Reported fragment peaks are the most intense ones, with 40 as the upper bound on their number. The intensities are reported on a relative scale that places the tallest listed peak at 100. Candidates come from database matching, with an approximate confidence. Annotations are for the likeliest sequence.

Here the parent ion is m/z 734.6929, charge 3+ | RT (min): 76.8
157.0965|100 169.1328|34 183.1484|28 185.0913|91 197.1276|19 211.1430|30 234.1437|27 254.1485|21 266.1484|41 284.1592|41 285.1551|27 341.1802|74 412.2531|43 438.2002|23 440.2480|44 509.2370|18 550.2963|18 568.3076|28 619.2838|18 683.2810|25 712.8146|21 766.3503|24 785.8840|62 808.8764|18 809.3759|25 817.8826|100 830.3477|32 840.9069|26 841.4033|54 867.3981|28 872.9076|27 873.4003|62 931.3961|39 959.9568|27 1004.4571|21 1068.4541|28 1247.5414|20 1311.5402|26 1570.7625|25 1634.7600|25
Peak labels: [(234.14, "y2+"), (438.20, "y4+"), (509.24, "y5+"), (683.28, "y6+"), (830.35, "y7+"), (931.40, "y8+"), (1068.45, "y9+"), (1311.54, "y11+"), (712.81, "y12++"), (1634.76, "y14+"), (817.88, "y14++"), (959.96, "y17++"), (185.09, "b2+"), (284.16, "b3+"), (341.18, "b4+"), (440.25, "b5+"), (568.31, "b6+"), (619.28, "y6-CH4SO+"), (766.35, "y7-CH4SO+"), (867.40, "y8-CH4SO+"), (1004.46, "y9-CH4SO+"), (1247.54, "y11-CH4SO+"), (1570.76, "y14-CH4SO+"), (785.88, "y14-CH4SO++"), (808.88, "y14-H2O++"), (809.38, "y14-NH3++"), (872.91, "y15-H2O++"), (873.40, "y15-NH3++"), (266.15, "b3-H2O+"), (550.30, "b6-H2O+"), (157.10, "a2+"), (412.25, "a5+"), (169.13, "int PV-CO"), (183.15, "int PI-CO"), (197.13, "int PV"), (211.14, "int PI"), (254.15, "int PVG"), (285.16, "int GVQ")]
Putative IDs:
* SPVGVQPILNEHTFC(+71.04)AGM(+15.99)SK, very likely
PTMs: propionamide on C15 and oxidation on M18; Formula: C95H152N26O30S2; Error: -1.8 ppm; Intensity explained: 94%; Bonds covered: 14 of 19; Protein: Haptoglobin (HP, P00738); Species: Homo sapiens; Observed mass: 2201.057 Da

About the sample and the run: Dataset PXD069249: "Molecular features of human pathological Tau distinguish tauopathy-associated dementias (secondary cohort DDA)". The sample was prepared from Homo sapiens. Recorded for this sample: material: brain tissue, Brodmann area 39; extract: sarkosyl-insoluble fraction; clinical group: progressive supranuclear palsy. Protease: trypsin. These are HCD spectra acquired on Q Exactive HF.